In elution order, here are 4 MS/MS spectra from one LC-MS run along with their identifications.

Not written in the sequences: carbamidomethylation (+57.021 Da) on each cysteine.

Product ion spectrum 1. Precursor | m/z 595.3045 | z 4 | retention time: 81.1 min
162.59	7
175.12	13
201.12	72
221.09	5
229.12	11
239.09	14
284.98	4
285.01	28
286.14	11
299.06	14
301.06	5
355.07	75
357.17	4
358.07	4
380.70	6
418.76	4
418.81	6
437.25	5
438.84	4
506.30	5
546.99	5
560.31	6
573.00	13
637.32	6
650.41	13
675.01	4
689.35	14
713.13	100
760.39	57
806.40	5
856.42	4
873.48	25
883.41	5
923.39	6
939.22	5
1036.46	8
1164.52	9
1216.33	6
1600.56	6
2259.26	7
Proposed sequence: DLGAIAQVHAEN(deam)GDIIAEEQKR
Est. probability: 90%
Observed mass: 2377.189 Da
Ion assignments:
mz,ion
201.12,a2
760.39,y6
873.48,y7
689.35,y5
175.12,y1
229.12,b2
286.14,b3
637.32,y11(2+)
560.31,y4
380.70,y6(2+)
437.25,y7(2+)
357.17,b4

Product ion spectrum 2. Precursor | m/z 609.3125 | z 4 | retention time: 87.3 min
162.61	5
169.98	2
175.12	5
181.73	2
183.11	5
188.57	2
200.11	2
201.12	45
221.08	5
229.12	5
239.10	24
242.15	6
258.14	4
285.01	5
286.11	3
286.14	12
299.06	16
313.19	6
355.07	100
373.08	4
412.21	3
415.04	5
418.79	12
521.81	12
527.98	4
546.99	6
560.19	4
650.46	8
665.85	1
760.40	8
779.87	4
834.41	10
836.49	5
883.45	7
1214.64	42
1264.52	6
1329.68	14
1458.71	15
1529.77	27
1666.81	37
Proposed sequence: DLGAIAQVHAEN(deam)GDIIVEEQRR
Est. probability: 85%
Observed mass: 2433.221 Da
Ion assignments:
mz,ion
201.12,a2
1214.64,y10
1666.81,y14
1529.77,y13
1458.71,y12
1329.68,y11
286.14,b3
521.81,y8(2+)
883.45,y15(2+)
242.15,int(LGA)
313.19,int(IAQ)
229.12,b2
175.12,y1
258.14,a3
200.11,int(AQ)

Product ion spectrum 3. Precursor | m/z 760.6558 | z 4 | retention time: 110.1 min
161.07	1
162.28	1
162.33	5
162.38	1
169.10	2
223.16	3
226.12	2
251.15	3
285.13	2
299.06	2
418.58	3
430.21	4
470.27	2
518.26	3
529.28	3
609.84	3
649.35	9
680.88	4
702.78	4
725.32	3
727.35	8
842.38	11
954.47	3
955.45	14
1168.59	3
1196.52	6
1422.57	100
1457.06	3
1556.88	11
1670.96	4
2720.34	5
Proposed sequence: HIADLAGNKDVILPVPAFNVIN(deam)GGSHAGNK
Est. probability: 85%
Observed mass: 3038.594 Da
Ion assignments:
mz,ion
955.45,y10
842.38,y9
1556.88,b15
727.35,y8
430.21,int(PAFN)
680.88,b13(2+)
223.16,a2
251.15,b2
1168.59,y12
529.28,int(PAFNV)
518.26,b10(2+)

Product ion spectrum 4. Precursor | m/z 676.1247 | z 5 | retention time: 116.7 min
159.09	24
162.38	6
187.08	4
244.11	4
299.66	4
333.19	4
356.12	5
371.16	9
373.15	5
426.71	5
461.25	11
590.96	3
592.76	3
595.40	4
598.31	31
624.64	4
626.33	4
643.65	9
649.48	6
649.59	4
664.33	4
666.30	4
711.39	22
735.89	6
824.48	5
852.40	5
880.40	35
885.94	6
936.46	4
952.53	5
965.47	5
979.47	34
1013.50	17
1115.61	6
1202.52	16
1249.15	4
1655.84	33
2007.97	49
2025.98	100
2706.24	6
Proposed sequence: VDCHTGPIVWGEPGTN(deam)GQHAFYQLIHQGTR
Est. probability: 98%
Observed mass: 3375.587 Da
Ion assignments:
mz,ion
2025.98,y18
2007.97,y18-H2O
880.40,b8
979.47,b9
1655.84,y14
598.31,y5
159.09,imm(W)
711.39,y6
1013.50,y18(2+)
461.25,y4
643.65,y17(3+)
371.16,int(PGTN(deam))
885.94,y15(2+)
735.89,y12(2+)
852.40,a8
952.53,y8
824.48,y7
373.15,int(WGE)
244.11,int(WG)
333.19,y3
299.66,y5(2+)
936.46,y16(2+)
590.96,y15(3+)

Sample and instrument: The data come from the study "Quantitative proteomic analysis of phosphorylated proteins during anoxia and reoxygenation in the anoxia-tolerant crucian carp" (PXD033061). Biological source: Carassius carassius. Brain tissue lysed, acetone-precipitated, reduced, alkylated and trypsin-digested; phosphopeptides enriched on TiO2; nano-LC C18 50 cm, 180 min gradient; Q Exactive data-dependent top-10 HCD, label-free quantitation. Conditions of this sample: material: brain; extract: phosphopeptides (TiO2 enrichment). Enzymatic digestion was performed using trypsin. MS instrument: Q Exactive.